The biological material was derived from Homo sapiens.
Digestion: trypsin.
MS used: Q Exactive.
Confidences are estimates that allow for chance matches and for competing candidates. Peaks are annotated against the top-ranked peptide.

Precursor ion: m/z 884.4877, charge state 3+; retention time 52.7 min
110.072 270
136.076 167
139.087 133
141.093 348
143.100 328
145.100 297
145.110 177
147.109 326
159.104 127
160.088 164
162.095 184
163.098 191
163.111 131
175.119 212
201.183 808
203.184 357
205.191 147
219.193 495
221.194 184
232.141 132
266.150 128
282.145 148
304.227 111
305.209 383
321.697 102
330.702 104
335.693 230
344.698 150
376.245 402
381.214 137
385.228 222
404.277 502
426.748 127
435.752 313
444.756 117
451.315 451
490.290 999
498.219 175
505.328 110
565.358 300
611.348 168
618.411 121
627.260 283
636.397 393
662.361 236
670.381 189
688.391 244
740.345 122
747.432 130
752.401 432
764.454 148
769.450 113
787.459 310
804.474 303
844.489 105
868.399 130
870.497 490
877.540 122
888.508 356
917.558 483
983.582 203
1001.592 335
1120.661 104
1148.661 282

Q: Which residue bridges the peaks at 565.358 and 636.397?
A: The difference is 71.039, which corresponds to alanine (A), residue mass 71.037.

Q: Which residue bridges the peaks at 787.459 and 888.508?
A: Measured gap 101.049 versus residue mass 101.048: a match to threonine (T).

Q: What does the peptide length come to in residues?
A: Residues: 19.

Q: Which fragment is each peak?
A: 451.315 y1 +K(+304.21), 565.358 y2 +N, 636.397 y3 +A, 764.454 y4 +Q, 877.540 y5 +L, 752.401 y11 2+, 376.245 b1 +(+304.21)-A, 490.290 b2 +N, 688.391 b4 +PT, 787.459 b5 +V, 888.508 b6 +T, 1001.592 b7 +L, 1148.661 b8 +F, 747.432 y4-NH3, 670.381 b4-H2O, 769.450 b5-H2O, 870.497 b6-H2O, 983.582 b7-H2O, 1120.661 a8, 282.145 int(PPS), 498.219 int(PPSSE), 627.260 int(PPSSEE), 305.209 cleaved tag

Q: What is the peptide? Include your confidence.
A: (+304.21)-ANPTVTLFPPSSEELQANK(+304.21)
Chance of being right: 0.99
Next best: none

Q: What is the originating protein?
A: Immunoglobulin lambda-1 light chain (P0DOX8), residues 115 to 133; it is shared, with other genes numbering 2.

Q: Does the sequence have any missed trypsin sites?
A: None present.

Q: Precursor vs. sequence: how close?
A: Calculated m/z 884.4882 implies an error of -0.6 ppm.